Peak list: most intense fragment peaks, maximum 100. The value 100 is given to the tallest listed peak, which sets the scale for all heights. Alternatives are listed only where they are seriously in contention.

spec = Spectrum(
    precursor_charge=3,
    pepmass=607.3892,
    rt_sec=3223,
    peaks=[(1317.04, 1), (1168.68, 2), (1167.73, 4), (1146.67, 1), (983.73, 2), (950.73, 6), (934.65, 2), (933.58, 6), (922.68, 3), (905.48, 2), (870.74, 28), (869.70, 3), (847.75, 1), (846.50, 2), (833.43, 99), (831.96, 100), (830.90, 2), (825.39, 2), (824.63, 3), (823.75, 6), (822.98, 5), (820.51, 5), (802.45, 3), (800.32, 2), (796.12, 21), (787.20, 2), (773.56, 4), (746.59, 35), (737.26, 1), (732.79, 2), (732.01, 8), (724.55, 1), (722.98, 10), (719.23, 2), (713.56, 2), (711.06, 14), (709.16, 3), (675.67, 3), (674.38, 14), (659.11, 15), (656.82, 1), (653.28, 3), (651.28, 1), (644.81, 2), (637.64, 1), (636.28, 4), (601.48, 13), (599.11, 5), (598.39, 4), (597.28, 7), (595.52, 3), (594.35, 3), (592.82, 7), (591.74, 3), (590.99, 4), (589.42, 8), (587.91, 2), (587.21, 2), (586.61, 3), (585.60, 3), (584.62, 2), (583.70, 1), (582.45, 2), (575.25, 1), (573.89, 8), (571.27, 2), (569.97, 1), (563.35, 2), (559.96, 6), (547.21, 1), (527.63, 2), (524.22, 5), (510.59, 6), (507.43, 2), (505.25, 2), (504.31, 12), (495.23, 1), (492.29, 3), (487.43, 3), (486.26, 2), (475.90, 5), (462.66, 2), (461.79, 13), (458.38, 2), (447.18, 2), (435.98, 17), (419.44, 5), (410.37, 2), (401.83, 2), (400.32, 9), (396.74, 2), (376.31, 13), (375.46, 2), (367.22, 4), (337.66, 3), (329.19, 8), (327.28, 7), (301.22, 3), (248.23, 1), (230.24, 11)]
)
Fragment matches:
  376.31 y1
  504.31 y2
  674.38 y3
  773.56 y4
  870.74 y5
  435.98 y5++
  1167.73 y8
  711.06 y10++
  746.59 y11++
  329.19 b1
  400.32 b2
  327.28 b4++
  419.44 b6++
  950.73 b7
  475.90 b7++
  573.89 b9++
  659.11 b10++
  722.98 b11++
  487.43 y2-NH3
  301.22 a1
  601.48 p-H2O+++
  505.25 y2 M+1
  1168.68 y8 M+1
Possible sequences: {"[+229.1629]-VAPRPSIPVK[+42.0106]QK[+229.1629]": "almost certain"}
Backbone bonds with an ion: 9 of 11
Source protein: Histone-lysine N-methyltransferase 2A (KMT2A, Q03164)
Taxon: Homo sapiens
Observed mass: 1819.146 Da

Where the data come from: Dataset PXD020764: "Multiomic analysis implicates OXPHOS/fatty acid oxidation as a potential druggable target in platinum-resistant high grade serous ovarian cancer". The sample derives from Homo sapiens. Recorded for this sample: material: cells; health: high grade serous ovarian cancer; extract: acetyl-lysine peptide enrichment (acetylome); multiplexed conditions: cell line pairs (platinum-sensitive and resistant), carboplatin 8 h, 24 h or vehicle, plus bridge channel. Digestion: trypsin. Fragmentation by CID; spectra measured on Orbitrap Fusion. MS2 resolution: low (0.5 m/z tolerance).